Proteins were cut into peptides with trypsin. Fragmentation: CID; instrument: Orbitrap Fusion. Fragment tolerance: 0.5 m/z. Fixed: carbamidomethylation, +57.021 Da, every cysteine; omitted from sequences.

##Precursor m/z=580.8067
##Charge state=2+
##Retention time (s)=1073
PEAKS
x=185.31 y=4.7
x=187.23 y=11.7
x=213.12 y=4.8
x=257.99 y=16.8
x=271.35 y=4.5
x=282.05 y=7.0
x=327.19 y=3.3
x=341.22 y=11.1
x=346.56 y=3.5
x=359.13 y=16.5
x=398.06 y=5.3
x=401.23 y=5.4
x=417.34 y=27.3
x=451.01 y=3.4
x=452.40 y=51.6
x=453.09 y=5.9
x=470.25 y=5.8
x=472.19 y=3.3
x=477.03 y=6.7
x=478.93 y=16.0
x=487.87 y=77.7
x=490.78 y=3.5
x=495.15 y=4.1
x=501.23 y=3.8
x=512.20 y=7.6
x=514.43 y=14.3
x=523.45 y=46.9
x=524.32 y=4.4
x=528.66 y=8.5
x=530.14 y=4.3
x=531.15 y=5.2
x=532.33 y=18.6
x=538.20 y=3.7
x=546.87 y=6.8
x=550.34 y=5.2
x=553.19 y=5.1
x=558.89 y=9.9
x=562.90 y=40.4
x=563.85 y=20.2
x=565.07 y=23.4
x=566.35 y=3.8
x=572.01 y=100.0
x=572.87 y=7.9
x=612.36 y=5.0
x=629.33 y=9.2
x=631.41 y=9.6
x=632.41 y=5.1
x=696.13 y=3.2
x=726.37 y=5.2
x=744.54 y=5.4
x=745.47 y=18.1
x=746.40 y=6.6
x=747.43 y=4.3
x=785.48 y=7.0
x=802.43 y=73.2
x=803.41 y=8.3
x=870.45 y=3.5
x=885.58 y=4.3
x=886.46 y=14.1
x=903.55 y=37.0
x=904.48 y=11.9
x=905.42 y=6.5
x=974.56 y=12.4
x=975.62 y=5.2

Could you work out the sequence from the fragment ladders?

Given a precursor m/z of 580.8067 and a charge of 2+, the neutral mass equals 1159.599 Da.

Stepping through the y ions from the C-terminus, beginning from water plus a proton (19.018):
y? 417.34: +398.32 = a stretch of undetermined residues
y? 532.33: +114.99 = D
y? 631.41: +99.08 = V
y? 745.47: +114.06 = N
y? 802.43: +56.96 = G
y? 903.55: +101.12 = T
y? 974.56: +71.01 = A
Step from the last y ion to MH+: 186.05 = a mass that would fit W, or A + D, or E + G, or S + V

We read the b series from the N-terminus, starting from a proton (1.007):
b? 187.23: +186.22 = a mass that would fit W, or A + D, or E + G, or S + V
b? 257.99: +70.76 = A
b? 359.13: +101.14 = T
b? 530.14: +171.01 = a mass that would fit G + N
b? 629.33: +99.19 = V
b? 886.46: +257.13 = a mass that would fit A + W, or C(+57.02) + P, or E + K/Q, or R + T
From the last b ion to the whole peptide (MH+ - H2O): 256.14 = a mass that would fit K/Q + K/Q

Between the cleavages of b 886.46 and y 417.34, by the precursor mass: 142.19 = a mass that would fit A + A

Combined: [186.22 Da]ATGNVD[142.19 Da][256.14 Da]. These steps give only the mass of each gap.

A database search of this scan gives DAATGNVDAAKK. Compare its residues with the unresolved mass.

186.22 = DA (calculated 186.064)
142.19 = AA (calculated 142.074)
256.14 = KK (calculated 256.190)
The whole peptide comes to 1159.583 Da, against 1159.599 measured.

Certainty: very strong
Peak assignments:
ion	m/z
y4	417.34
y5	532.33
y6	631.41
y7	745.47
y8	802.43
y9	903.55
y9(2+)	452.40
y10	974.56
y10(2+)	487.87
y11(2+)	523.45
b2	187.23
b3	257.99
b4	359.13
b6	530.14
b7	629.33
b10	886.46
y8-NH3	785.48
y9-H2O	885.58
y10-H2O(2+)	478.93
b4-H2O	341.22
b6-H2O	512.20
b7-NH3	612.36
b8-H2O	726.37
y11-H2O(2+) or y5-H2O	514.43
prec-H2O(2+)	572.01
y6 M+1	632.41
y7 M+1	746.40
y8 M+1	803.41
y9 M+1	904.48
y10 M+1	975.62